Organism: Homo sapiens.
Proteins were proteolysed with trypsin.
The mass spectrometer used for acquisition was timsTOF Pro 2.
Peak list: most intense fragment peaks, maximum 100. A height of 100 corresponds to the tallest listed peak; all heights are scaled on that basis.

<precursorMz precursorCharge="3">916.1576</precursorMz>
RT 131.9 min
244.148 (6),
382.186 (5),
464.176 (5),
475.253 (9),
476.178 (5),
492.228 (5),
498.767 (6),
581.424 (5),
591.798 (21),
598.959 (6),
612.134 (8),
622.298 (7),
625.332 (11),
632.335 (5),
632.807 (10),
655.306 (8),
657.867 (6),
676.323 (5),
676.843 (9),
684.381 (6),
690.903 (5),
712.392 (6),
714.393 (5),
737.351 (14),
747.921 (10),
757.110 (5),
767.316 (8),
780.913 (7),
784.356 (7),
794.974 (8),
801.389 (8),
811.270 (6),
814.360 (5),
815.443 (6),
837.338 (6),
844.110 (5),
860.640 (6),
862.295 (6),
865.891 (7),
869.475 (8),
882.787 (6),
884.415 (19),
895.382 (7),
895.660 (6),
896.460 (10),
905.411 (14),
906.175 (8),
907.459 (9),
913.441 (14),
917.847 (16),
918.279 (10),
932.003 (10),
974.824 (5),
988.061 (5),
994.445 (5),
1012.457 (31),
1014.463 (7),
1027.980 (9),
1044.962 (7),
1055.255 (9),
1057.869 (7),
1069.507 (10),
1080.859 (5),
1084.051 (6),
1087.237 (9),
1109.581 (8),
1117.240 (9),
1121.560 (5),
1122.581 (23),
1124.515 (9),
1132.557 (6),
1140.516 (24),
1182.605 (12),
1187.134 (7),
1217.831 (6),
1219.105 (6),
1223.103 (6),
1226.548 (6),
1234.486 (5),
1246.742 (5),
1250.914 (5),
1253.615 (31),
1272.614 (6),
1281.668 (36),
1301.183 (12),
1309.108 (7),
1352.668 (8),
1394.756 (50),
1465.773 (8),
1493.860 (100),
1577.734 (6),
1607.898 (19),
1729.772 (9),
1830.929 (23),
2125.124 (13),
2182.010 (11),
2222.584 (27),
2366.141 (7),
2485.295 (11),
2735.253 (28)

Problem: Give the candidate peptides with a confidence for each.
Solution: SVVPNKSNNEIVLVLQQFDFNVDK
Match probability: 99%
Alternatives: nothing close

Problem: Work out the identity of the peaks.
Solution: 1493.860: b_14, 1394.756: b_13, 1281.668: b_12, 1012.457: y_8, 1253.615: y_10, 1140.516: y_9, 591.798: b_11^2, 884.415: y_7, 737.351: y_6, 2125.124: b_19, 1182.605: b_11, 2485.295: b_22, 932.003: b_17^2, 1069.507: b_10, 475.253: y_4, 676.843: y_11^2, 1465.773: y_12, 1352.668: y_11, 712.392: b_7, 632.335: b_12-H2O^2, 994.445: y_8-H2O